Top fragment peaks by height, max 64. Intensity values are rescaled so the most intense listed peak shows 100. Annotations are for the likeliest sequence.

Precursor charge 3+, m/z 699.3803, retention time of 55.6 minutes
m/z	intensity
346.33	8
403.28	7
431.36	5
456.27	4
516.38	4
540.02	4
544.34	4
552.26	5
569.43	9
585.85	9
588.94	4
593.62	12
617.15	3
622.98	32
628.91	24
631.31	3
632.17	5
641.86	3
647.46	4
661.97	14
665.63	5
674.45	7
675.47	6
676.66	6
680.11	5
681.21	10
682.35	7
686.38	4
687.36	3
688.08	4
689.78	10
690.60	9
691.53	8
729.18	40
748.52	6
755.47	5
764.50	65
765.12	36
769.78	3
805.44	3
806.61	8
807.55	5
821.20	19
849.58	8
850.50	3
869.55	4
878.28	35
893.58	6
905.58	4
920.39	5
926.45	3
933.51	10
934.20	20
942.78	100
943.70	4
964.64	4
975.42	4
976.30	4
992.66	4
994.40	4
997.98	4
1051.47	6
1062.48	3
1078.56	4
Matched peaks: [(346.33, "y5++"), (431.36, "y3"), (456.27, "b4"), (540.02, "y9++"), (544.34, "y4"), (569.43, "b5"), (585.85, "y16+++"), (593.62, "b12-H2O++"), (622.98, "y11-H2O++ or y17-H2O+++"), (628.91, "y17+++"), (632.17, "y11++"), (661.97, "y18+++"), (729.18, "y13++"), (764.50, "y14++"), (821.20, "y15++"), (878.28, "y16++"), (893.58, "y7"), (905.58, "b9"), (933.51, "y17-H2O++"), (942.78, "y17++"), (964.64, "y8"), (1078.56, "y9")]
Peptide candidates: {"LVENIAGHAINASDFLQKR": 0.99}
Formula: C92H150N28O28
Mass error: +0.8 ppm
Measured neutral mass: 2095.119 Da

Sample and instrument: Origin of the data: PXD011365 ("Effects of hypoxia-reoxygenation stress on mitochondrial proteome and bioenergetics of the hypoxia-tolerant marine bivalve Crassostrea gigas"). Taxon: Magallana gigas. Recorded for this sample: material: gill mitochondria. The peptides come from proteins digested with trypsin. Fragmentation mode: CID. Fragment masses are of low resolution, good to about 0.5 m/z.